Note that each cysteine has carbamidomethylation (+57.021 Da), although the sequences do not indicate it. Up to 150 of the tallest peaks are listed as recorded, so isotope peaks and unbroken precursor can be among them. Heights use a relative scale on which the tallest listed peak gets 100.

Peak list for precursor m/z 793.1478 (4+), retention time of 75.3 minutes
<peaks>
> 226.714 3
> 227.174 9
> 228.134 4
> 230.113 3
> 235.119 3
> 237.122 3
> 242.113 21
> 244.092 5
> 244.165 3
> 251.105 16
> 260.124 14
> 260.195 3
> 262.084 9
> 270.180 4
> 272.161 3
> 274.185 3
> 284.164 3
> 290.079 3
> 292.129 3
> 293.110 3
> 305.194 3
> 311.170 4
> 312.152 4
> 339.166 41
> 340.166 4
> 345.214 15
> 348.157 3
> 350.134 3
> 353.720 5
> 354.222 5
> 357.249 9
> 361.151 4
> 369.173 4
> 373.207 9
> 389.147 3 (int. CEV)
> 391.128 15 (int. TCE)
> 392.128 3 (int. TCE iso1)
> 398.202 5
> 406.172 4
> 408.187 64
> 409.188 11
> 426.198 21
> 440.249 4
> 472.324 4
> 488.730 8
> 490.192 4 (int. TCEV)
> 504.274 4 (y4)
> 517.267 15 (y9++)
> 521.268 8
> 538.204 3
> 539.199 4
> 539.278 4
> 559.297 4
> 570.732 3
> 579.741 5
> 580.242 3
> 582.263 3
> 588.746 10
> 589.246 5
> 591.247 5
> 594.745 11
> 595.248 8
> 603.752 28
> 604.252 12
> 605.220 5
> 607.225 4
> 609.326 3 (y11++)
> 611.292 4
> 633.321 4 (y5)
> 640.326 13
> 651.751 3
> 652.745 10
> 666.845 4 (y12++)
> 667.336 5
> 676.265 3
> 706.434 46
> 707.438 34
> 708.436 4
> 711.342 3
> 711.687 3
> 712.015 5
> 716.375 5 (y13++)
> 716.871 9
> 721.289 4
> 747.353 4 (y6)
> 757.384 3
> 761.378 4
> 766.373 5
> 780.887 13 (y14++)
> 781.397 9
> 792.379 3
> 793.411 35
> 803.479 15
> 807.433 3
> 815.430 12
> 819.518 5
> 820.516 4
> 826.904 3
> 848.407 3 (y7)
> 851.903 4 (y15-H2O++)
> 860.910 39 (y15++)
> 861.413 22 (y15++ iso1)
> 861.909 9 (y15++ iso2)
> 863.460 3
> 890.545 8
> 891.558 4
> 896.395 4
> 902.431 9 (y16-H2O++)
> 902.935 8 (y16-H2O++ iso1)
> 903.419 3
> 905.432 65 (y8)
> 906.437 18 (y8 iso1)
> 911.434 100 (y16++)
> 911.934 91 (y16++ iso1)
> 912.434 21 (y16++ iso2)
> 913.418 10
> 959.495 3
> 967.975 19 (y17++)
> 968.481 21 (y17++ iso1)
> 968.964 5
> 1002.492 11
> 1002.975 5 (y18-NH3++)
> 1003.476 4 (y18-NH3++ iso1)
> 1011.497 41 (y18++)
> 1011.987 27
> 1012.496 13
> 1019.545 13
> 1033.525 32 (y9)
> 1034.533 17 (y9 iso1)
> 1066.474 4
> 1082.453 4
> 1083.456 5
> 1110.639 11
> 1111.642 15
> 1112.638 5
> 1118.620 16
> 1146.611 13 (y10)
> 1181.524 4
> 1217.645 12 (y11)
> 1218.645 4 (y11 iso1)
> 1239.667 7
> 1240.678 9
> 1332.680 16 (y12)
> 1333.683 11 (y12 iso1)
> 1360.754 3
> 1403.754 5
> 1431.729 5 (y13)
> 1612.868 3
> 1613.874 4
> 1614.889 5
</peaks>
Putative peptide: STEYRRQVQSLTCEVDALKGTNESLER - probable
Monoisotopic mass: 3168.5470 Da; Precursor mass error: +4.8 ppm; Intensity explained: 42%; Protein: Vimentin (VIM, P08670); Protein positions: 316-342; Neutral mass: 3168.562 Da; Residues whose order the peaks leave open: S1-Q9, S24-R27

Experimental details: Species: Homo sapiens. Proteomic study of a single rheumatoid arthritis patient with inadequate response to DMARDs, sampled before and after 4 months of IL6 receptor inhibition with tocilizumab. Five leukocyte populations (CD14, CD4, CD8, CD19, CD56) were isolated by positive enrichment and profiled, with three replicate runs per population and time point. Conditions of this sample: clinical group: rheumatoid arthritis; material: CD56+ NK cells; method: LC-MS/MS Q Exactive. Fragmentation = HCD.